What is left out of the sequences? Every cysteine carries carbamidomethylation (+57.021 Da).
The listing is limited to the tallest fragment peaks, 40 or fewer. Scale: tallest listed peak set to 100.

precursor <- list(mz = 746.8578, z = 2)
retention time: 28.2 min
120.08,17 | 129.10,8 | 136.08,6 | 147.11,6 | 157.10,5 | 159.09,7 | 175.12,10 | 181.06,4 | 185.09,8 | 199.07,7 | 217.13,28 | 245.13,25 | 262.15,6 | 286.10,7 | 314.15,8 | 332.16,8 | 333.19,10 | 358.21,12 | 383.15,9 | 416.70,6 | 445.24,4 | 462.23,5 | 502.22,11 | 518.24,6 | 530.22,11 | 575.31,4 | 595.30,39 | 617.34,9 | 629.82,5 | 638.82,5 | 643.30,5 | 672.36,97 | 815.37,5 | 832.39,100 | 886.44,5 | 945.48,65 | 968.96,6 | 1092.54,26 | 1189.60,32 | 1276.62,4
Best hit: ESSPFLCPLEASR 0.99
Modifications: only the fixed ones | Calculated mass: 1491.7028 Da
Fragment assignments:
y7	832.39
y6	672.36
y8	945.48
y10²⁺	595.30
y10	1189.60
internal PF-CO	217.13
y9	1092.54
internal PF	245.13
Imm-F	120.08
internal PFL	358.21
b5-H2O	530.22
y3	333.19
y1	175.12
b4-H2O	383.15
internal SPF	332.16
internal SP	185.09
internal SPF-H2O	314.15
b2-H2O	199.07
b3-H2O	286.10
internal PFLC	518.24
y2	262.15
y7²⁺	416.70
y11-H2O²⁺	629.82
y11²⁺	638.82
y4	462.23
internal SP-CO	157.10
y7-NH3	815.37
b6-H2O	643.30
internal SPFL	445.24
y5	575.31
y11	1276.62

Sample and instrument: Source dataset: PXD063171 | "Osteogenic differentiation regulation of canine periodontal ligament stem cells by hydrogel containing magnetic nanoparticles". The analysed material came from Canis lupus lupus. Sample conditions: material: periodontal ligament stem cells. Protein cleavage by trypsin. Acquisition instrument: Q Exactive.